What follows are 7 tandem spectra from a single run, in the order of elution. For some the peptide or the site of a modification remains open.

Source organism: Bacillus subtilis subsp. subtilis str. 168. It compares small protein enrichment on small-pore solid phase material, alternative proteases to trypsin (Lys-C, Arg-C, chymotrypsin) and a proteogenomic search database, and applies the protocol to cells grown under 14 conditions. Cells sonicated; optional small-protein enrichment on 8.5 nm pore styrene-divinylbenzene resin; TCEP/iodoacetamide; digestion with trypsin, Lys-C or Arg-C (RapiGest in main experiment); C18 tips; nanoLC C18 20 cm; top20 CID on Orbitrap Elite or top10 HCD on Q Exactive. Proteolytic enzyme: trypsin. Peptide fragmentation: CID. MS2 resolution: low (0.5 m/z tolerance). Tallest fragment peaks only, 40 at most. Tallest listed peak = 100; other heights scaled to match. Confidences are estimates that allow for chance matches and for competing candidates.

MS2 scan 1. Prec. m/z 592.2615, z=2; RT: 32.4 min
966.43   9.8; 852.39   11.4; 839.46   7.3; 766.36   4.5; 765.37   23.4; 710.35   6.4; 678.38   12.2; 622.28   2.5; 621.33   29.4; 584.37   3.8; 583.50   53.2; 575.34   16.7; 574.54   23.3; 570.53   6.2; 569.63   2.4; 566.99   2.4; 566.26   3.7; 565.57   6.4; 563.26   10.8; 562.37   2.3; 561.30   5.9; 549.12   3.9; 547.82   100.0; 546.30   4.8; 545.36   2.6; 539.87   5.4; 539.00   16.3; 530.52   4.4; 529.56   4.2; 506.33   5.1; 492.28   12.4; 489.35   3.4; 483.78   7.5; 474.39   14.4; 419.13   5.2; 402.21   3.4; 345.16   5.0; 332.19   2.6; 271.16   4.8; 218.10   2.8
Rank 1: (+57.02)-MREFGSSNQA
Posterior probability: 75%
Alternative assignments: other - 25%
Matched peaks:
966.43   9.8 = b8; 852.39   11.4 = b7; 839.46   7.3 = y8; 766.36   4.5 = b6 iso1; 765.37   23.4 = b6; 710.35   6.4 = y7; 678.38   12.2 = b5; 622.28   2.5 = b4 iso1; 621.33   29.4 = b4; 584.37   3.8 = ?; 583.50   53.2 = prec-H2O²⁺; 575.34   16.7 = ?; 574.54   23.3 = ?; 570.53   6.2 = ?; 569.63   2.4 = ?; 566.99   2.4 = ?; 566.26   3.7 = ?; 565.57   6.4 = ?; 563.26   10.8 = y6; 562.37   2.3 = ?; 561.30   5.9 = ?; 549.12   3.9 = ?; 547.82   100.0 = b9²⁺; 546.30   4.8 = y6-NH3; 545.36   2.6 = y6-H2O; 539.87   5.4 = ?; 539.00   16.3 = ?; 530.52   4.4 = ?; 529.56   4.2 = ?; 506.33   5.1 = y5; 492.28   12.4 = ?; 489.35   3.4 = ?; 483.78   7.5 = ?; 474.39   14.4 = b3; 419.13   5.2 = y4; 402.21   3.4 = y4-NH3; 345.16   5.0 = b2; 332.19   2.6 = y3; 271.16   4.8 = ?; 218.10   2.8 = y2

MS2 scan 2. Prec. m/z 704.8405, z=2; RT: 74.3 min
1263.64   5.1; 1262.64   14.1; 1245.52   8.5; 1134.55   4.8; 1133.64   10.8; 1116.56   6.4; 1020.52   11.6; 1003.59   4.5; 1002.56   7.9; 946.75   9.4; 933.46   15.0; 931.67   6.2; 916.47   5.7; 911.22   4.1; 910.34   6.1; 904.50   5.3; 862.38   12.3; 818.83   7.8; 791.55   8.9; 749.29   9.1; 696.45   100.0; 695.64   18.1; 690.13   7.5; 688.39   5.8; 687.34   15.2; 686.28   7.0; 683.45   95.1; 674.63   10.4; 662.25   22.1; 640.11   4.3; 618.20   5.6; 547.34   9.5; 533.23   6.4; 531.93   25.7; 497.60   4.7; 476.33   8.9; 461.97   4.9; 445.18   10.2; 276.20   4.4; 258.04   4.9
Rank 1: (+43.01)-STDRDMIASLEK
Posterior probability: 85%
Alternative assignments: other - 15%
Matched peaks:
1263.64   5.1 = b11 iso1; 1262.64   14.1 = b11; 1245.52   8.5 = b11-NH3; 1134.55   4.8 = b10 iso1; 1133.64   10.8 = b10; 1116.56   6.4 = b10-NH3; 1020.52   11.6 = b9; 1003.59   4.5 = ?; 1002.56   7.9 = b9-H2O; 946.75   9.4 = ?; 933.46   15.0 = b8; 931.67   6.2 = ?; 916.47   5.7 = b8-NH3; 911.22   4.1 = ?; 910.34   6.1 = ?; 904.50   5.3 = ?; 862.38   12.3 = b7; 818.83   7.8 = ?; 791.55   8.9 = y7; 749.29   9.1 = b6; 696.45   100.0 = ?; 695.64   18.1 = prec-H2O²⁺; 690.13   7.5 = ?; 688.39   5.8 = ?; 687.34   15.2 = ?; 686.28   7.0 = ?; 683.45   95.1 = ?; 674.63   10.4 = ?; 662.25   22.1 = ?; 640.11   4.3 = y11²⁺; 618.20   5.6 = b5; 547.34   9.5 = y5; 533.23   6.4 = ?; 531.93   25.7 = y9²⁺; 497.60   4.7 = ?; 476.33   8.9 = y4; 461.97   4.9 = ?; 445.18   10.2 = ?; 276.20   4.4 = y2; 258.04   4.9 = ?

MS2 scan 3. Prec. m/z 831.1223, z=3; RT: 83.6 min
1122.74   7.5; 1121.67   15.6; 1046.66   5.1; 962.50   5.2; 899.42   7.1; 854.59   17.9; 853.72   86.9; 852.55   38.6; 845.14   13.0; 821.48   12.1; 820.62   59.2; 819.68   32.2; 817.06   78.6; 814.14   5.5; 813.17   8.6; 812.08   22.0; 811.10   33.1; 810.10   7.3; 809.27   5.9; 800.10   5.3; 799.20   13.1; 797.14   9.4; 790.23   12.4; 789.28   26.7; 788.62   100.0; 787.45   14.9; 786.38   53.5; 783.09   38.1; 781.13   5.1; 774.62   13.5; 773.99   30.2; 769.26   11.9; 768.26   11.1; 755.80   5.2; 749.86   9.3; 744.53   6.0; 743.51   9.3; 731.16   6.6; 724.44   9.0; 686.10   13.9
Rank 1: (+43.01)-EQLRTDLPAFRPGDTLRVHVK
Posterior probability: 30%
Alternative assignments: other - 70%
Matched peaks:
1122.74   7.5 = y10 iso1; 1121.67   15.6 = y10; 1046.66   5.1 = ?; 962.50   5.2 = ?; 899.42   7.1 = b7; 854.59   17.9 = ?; 853.72   86.9 = y15²⁺; 852.55   38.6 = y7; 845.14   13.0 = ?; 821.48   12.1 = ?; 820.62   59.2 = b14²⁺; 819.68   32.2 = ?; 817.06   78.6 = ?; 814.14   5.5 = ?; 813.17   8.6 = ?; 812.08   22.0 = ?; 811.10   33.1 = ?; 810.10   7.3 = ?; 809.27   5.9 = ?; 800.10   5.3 = ?; 799.20   13.1 = ?; 797.14   9.4 = y14²⁺; 790.23   12.4 = ?; 789.28   26.7 = ?; 788.62   100.0 = ?; 787.45   14.9 = b6 iso1; 786.38   53.5 = b6; 783.09   38.1 = ?; 781.13   5.1 = ?; 774.62   13.5 = ?; 773.99   30.2 = y20³⁺; 769.26   11.9 = b6-NH3; 768.26   11.1 = ?; 755.80   5.2 = ?; 749.86   9.3 = ?; 744.53   6.0 = ?; 743.51   9.3 = ?; 731.16   6.6 = ?; 724.44   9.0 = ?; 686.10   13.9 = b11²⁺

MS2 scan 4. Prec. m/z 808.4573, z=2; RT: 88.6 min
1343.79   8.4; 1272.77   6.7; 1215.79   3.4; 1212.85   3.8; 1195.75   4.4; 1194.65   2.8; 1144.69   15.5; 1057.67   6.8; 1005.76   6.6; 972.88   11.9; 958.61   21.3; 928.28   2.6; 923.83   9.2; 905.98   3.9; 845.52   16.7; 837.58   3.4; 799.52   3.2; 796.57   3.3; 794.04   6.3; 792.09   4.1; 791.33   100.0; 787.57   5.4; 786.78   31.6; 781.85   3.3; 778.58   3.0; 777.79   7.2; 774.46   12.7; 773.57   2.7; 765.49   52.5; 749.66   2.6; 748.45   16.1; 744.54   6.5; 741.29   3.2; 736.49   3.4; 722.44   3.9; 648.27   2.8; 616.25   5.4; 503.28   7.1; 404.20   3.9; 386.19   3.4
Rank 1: (+43.01)-KTAGASVLTQLVQEK
Posterior probability: 70%
Alternative assignments: K(+43.01)TAGASVLTQLVQEK - 20%
Matched peaks (top candidate):
1343.79   8.4 = y13; 1272.77   6.7 = y12; 1215.79   3.4 = y11; 1212.85   3.8 = b12; 1195.75   4.4 = b12-NH3; 1194.65   2.8 = b12-H2O; 1144.69   15.5 = y10; 1057.67   6.8 = y9; 1005.76   6.6 = ?; 972.88   11.9 = ?; 958.61   21.3 = y8; 928.28   2.6 = ?; 923.83   9.2 = ?; 905.98   3.9 = ?; 845.52   16.7 = y7; 837.58   3.4 = ?; 799.52   3.2 = prec-H2O²⁺; 796.57   3.3 = ?; 794.04   6.3 = ?; 792.09   4.1 = ?; 791.33   100.0 = ?; 787.57   5.4 = ?; 786.78   31.6 = ?; 781.85   3.3 = ?; 778.58   3.0 = ?; 777.79   7.2 = ?; 774.46   12.7 = ?; 773.57   2.7 = ?; 765.49   52.5 = ?; 749.66   2.6 = ?; 748.45   16.1 = ?; 744.54   6.5 = y6; 741.29   3.2 = ?; 736.49   3.4 = ?; 722.44   3.9 = ?; 648.27   2.8 = ?; 616.25   5.4 = y5; 503.28   7.1 = y4; 404.20   3.9 = y3; 386.19   3.4 = ?

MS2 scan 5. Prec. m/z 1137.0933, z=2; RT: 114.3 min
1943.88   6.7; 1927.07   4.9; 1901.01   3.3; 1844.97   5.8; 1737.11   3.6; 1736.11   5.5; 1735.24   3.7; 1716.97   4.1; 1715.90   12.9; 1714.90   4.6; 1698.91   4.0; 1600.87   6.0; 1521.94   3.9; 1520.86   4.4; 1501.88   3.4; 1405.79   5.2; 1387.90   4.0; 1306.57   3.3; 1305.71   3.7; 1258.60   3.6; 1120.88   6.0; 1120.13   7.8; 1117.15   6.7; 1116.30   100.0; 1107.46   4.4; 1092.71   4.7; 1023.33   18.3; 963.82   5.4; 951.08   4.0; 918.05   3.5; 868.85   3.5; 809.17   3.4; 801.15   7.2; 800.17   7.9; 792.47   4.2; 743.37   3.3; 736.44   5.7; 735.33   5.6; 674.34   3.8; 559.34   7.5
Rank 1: (+43.01)-GEPLVTLYANRENVDEVIAK
Posterior probability: 35%
Alternative assignments: other - 65%
Matched peaks:
1943.88   6.7 = ?; 1927.07   4.9 = ?; 1901.01   3.3 = ?; 1844.97   5.8 = ?; 1737.11   3.6 = ?; 1736.11   5.5 = ?; 1735.24   3.7 = ?; 1716.97   4.1 = ?; 1715.90   12.9 = ?; 1714.90   4.6 = b15; 1698.91   4.0 = ?; 1600.87   6.0 = ?; 1521.94   3.9 = y13 iso1; 1520.86   4.4 = y13; 1501.88   3.4 = ?; 1405.79   5.2 = ?; 1387.90   4.0 = ?; 1306.57   3.3 = ?; 1305.71   3.7 = ?; 1258.60   3.6 = ?; 1120.88   6.0 = ?; 1120.13   7.8 = ?; 1117.15   6.7 = ?; 1116.30   100.0 = ?; 1107.46   4.4 = ?; 1092.71   4.7 = ?; 1023.33   18.3 = ?; 963.82   5.4 = ?; 951.08   4.0 = ?; 918.05   3.5 = ?; 868.85   3.5 = ?; 809.17   3.4 = ?; 801.15   7.2 = ?; 800.17   7.9 = ?; 792.47   4.2 = ?; 743.37   3.3 = ?; 736.44   5.7 = b7-NH3; 735.33   5.6 = b7-H2O; 674.34   3.8 = y6; 559.34   7.5 = y5

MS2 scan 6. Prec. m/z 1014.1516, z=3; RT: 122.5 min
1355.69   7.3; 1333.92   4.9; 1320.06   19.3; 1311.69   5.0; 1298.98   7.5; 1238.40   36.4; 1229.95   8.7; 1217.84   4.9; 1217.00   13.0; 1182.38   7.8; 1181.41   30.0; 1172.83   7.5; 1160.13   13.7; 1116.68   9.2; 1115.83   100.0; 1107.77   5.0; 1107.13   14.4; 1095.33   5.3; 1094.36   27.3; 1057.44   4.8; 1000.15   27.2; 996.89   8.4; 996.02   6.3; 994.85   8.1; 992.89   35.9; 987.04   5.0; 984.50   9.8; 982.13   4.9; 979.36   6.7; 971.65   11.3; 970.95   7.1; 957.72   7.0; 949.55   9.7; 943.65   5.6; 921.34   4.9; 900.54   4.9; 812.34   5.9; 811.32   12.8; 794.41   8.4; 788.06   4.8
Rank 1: MAEAYNMPVENIK(+43.01)QAIGSTDAMKEDLK
Posterior probability: 25%
Alternative assignments: other - 75%
Matched peaks:
1355.69   7.3 = ?; 1333.92   4.9 = ?; 1320.06   19.3 = y23²⁺; 1311.69   5.0 = ?; 1298.98   7.5 = ?; 1238.40   36.4 = y22²⁺; 1229.95   8.7 = ?; 1217.84   4.9 = ?; 1217.00   13.0 = ?; 1182.38   7.8 = ?; 1181.41   30.0 = y21²⁺; 1172.83   7.5 = ?; 1160.13   13.7 = ?; 1116.68   9.2 = ?; 1115.83   100.0 = y20²⁺; 1107.77   5.0 = ?; 1107.13   14.4 = ?; 1095.33   5.3 = ?; 1094.36   27.3 = ?; 1057.44   4.8 = ?; 1000.15   27.2 = ?; 996.89   8.4 = ?; 996.02   6.3 = ?; 994.85   8.1 = ?; 992.89   35.9 = ?; 987.04   5.0 = ?; 984.50   9.8 = ?; 982.13   4.9 = ?; 979.36   6.7 = ?; 971.65   11.3 = ?; 970.95   7.1 = ?; 957.72   7.0 = ?; 949.55   9.7 = y8; 943.65   5.6 = ?; 921.34   4.9 = ?; 900.54   4.9 = ?; 812.34   5.9 = b7 iso1; 811.32   12.8 = b7; 794.41   8.4 = b7-NH3; 788.06   4.8 = ?

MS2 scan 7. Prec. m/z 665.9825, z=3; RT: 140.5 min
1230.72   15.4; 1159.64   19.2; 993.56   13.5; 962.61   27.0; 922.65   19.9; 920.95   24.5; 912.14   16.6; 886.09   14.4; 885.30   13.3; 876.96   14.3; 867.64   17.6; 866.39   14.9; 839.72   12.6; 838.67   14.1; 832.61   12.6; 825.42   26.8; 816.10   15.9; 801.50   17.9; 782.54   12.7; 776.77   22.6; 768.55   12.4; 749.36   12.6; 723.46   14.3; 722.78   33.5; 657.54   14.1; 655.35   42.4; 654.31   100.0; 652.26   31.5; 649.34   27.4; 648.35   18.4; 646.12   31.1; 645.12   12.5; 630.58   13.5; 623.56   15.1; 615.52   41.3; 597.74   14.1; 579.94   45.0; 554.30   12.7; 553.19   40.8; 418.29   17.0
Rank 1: (+43.01)-LADSADHLYEALTYQDK
Posterior probability: 35%
Alternative assignments: other - 65%
Matched peaks:
1230.72   15.4 = ?; 1159.64   19.2 = ?; 993.56   13.5 = ?; 962.61   27.0 = ?; 922.65   19.9 = ?; 920.95   24.5 = ?; 912.14   16.6 = ?; 886.09   14.4 = ?; 885.30   13.3 = y15²⁺; 876.96   14.3 = ?; 867.64   17.6 = ?; 866.39   14.9 = b8; 839.72   12.6 = ?; 838.67   14.1 = y7; 832.61   12.6 = ?; 825.42   26.8 = ?; 816.10   15.9 = ?; 801.50   17.9 = ?; 782.54   12.7 = ?; 776.77   22.6 = ?; 768.55   12.4 = ?; 749.36   12.6 = y6-H2O; 723.46   14.3 = ?; 722.78   33.5 = b13²⁺; 657.54   14.1 = ?; 655.35   42.4 = y5 iso1; 654.31   100.0 = y5; 652.26   31.5 = ?; 649.34   27.4 = ?; 648.35   18.4 = ?; 646.12   31.1 = ?; 645.12   12.5 = ?; 630.58   13.5 = ?; 623.56   15.1 = ?; 615.52   41.3 = b11²⁺; 597.74   14.1 = ?; 579.94   45.0 = b10²⁺; 554.30   12.7 = y4 iso1; 553.19   40.8 = y4; 418.29   17.0 = ?